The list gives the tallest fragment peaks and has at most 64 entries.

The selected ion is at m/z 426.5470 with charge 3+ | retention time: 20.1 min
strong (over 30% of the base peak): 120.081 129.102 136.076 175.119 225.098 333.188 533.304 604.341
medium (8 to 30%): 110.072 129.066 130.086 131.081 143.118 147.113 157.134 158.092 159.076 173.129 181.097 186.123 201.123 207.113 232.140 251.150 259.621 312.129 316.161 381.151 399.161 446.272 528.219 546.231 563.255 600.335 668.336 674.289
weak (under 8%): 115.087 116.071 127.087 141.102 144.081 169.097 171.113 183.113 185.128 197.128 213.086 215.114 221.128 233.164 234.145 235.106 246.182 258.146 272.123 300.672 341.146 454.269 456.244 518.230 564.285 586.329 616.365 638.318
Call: SHSSFQASLTGR
How sure: 0.99
Other possibilities: -
Modified residues: none | Molecular formula: C53H84N18O19 | Cleavages seen: 10 of 11 | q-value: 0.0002 | Protein match: Transmembrane protein 214 (TMEM214, Q6NUQ4) | Location: 503-514 | Neutral mass: 1276.619 Da
Assignments:
  175.119 y1
  232.140 y2
  333.188 y3
  446.272 y4
  533.304 y5
  604.341 y6
  225.098 b2
  312.129 b3
  399.161 b4
  546.231 b5
  674.289 b6
  158.092 y1-17
  215.114 y2-17
  316.161 y3-17
  586.329 y6-18
  381.151 b4-18
  528.219 b5-18
  131.081 int AS-28
  159.076 int AS
  173.129 int SL-28
  183.113 int SL-18
  201.123 int SL
  207.113 int SF-28
  235.106 int SF
  110.072 immonium H
  120.081 immonium F

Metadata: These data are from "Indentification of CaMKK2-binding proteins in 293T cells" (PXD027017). Species: Homo sapiens. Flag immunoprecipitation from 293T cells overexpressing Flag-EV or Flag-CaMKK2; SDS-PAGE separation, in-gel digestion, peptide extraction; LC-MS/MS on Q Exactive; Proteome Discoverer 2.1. Sample details: strain: HEK293T; material: cells; genotype: Flag empty vector; treatment: pull-down control (Flag empty vector); extract: anti-Flag immunoprecipitate. The protease here was trypsin. Setup: Q Exactive, HCD.